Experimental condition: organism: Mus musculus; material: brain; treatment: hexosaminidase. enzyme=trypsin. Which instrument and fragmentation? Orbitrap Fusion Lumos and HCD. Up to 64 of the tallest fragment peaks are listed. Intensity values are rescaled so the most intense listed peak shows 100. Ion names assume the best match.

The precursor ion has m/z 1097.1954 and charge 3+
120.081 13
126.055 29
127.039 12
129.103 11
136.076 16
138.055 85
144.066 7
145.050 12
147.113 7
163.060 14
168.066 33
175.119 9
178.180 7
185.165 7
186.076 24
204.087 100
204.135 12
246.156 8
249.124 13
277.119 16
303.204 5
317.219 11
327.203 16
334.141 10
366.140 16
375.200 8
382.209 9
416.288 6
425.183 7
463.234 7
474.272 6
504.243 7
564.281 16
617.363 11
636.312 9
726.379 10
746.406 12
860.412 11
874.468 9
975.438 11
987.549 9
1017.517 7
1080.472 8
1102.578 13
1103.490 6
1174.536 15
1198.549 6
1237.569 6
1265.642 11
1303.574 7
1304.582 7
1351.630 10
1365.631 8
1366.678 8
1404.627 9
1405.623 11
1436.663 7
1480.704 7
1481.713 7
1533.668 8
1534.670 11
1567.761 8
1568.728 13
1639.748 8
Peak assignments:
y_1 +K: 147.11
y_3 +GL: 317.22
y_4 +V: 416.29
y_6 +SN: 617.36
y_7 +E: 746.41
y_8 +Q: 874.47
y_9 +L: 987.55
y_10 +D: 1102.58
y_11 +Y: 1265.64
y_12 +T: 1366.68
y_13 +N(deam): 1481.71
b_2 +FE: 277.12
b_3 +G: 334.14
b_13: 1351.63
y_1-H2O: 129.10
b_10-H2O: 1080.47
a_2: 249.12
int(QPGV): 382.21
int(PATHTQ): 636.31
imm. F: 120.08
imm. Y: 136.08
Best hit: FEGEPATHTQPGVQLQSN(deam)TYDLQESNVGLK as its M+1 isotope
How sure: 0.70
Lower-ranked matches: FEGEPATHTQPGVQ(deam)LQSN(deam)TYDLQESNVGLK (0.10); FEGEPATHTQPGVQLQ(deam)SN(deam)TYDLQESNVGLK (0.05); anything else (0.15)
Taxon: Mus musculus
Neutral mass: 3288.564 Da (M+1 peak)